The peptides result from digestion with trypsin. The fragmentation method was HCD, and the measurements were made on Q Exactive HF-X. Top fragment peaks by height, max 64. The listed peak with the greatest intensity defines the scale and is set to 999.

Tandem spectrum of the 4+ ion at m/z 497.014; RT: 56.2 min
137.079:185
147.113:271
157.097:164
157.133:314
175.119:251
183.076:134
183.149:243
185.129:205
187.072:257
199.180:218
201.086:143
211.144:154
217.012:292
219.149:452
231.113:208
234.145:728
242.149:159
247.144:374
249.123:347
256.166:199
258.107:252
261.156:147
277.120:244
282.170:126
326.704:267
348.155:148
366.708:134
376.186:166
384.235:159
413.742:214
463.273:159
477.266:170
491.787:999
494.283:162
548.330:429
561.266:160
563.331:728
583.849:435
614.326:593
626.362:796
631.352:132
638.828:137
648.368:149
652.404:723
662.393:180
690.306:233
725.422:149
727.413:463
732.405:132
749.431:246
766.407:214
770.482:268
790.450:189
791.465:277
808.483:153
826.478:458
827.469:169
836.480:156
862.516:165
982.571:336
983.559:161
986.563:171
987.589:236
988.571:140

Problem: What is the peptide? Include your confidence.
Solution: VFEANEEALGVVLHKDSK - almost certain

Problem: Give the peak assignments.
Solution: 147.11 is y1 | 219.15 is a2 | 234.15 is y2 | 242.15 is int. ALG | 247.14 is b2 | 256.17 is int. GVV | 348.16 is int. FEA | 376.19 is b3 | 413.74 is y7²⁺ | 463.27 is y8²⁺ | 477.27 is y4 | 491.79 is y9²⁺ | 548.33 is y10²⁺ | 561.27 is b5 | 583.85 is y11²⁺ | 614.33 is y5 | 648.37 is y12²⁺ | 690.31 is b6 | 727.41 is y6 | 826.48 is y7 | 982.57 is y9

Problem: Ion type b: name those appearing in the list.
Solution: b2, b3, b5 and b6.